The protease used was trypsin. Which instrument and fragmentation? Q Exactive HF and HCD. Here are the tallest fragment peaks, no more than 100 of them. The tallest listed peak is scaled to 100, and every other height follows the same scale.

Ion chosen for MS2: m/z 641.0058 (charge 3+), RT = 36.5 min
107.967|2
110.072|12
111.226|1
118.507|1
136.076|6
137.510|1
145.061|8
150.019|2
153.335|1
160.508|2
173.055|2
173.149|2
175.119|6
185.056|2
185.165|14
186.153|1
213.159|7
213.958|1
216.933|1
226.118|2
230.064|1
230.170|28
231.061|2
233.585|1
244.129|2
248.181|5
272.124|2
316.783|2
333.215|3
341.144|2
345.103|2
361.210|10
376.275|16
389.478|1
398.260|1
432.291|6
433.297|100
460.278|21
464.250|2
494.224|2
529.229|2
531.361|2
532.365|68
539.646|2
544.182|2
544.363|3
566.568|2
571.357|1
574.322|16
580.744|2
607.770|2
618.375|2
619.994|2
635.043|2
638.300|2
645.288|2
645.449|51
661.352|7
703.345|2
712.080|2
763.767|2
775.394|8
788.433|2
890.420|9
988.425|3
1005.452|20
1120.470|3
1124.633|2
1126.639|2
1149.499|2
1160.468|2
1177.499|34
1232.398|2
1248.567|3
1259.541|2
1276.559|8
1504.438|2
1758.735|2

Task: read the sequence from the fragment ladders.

Neutral precursor mass: 1919.996 Da, from m/z 641.0058 at charge 3+.

Stepping through the y ions from the C-terminus, beginning from water plus a proton (19.018):
y1 376.275: +357.257 = K(+229.16)
y2 433.297: +57.022 = G
y3 532.365: +99.068 = V
y4 645.449: +113.084 = L/I
Subtract the last y ion from the whole peptide (MH+): 1275.55 = an unresolved gap

b ladder as read from the N-terminus, with a proton (1.007) as the base:
b1 361.210: +360.203 = M with the terminal +229.16
b2 460.278: +99.068 = V
b3 574.322: +114.044 = N
b4 661.352: +87.030 = S
b5 775.394: +114.042 = N
b6 890.420: +115.026 = D
b7 1005.452: +115.032 = D
b8 1120.470: +115.018 = possibly D
b9 1177.499: +57.029 = G
b10 1276.559: +99.060 = V

Sequence with mass gaps: [+229.1629]-MVNSNDD[gap 115.018]GVLVGK[+229.1629]. Each L may be isoleucine.

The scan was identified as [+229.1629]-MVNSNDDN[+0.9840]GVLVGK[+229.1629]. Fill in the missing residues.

115.018 Da is N[+0.9840], whose residues add up to 115.027.
Whole peptide: calculated 1920.003 Da, measured 1919.996.

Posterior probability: 0.98
Assigned peaks: 433.30: y2 | 532.37: y3 | 645.45: y4 | 1177.50: b9 | 230.17: whole tag | 460.28: b2 | 1005.45: b7 | 574.32: b3 | 376.28: y1 | 185.17: int VL-28 | 361.21: b1 | 890.42: b6 | 145.06: int N[+0.9840]G-28 | 1276.56: b10 | 775.39: b5 | 661.35: b4 | 213.16: int VL | 1248.57: a10 | 1120.47: b8 | 988.43: b7-17 | 333.22: a1 | 1259.54: b10-17 | 1160.47: b9-17 | 272.12: int N[+0.9840]GV | 345.10: int NDD | 231.06: int DD | 1149.50: a9 | 173.06: int N[+0.9840]G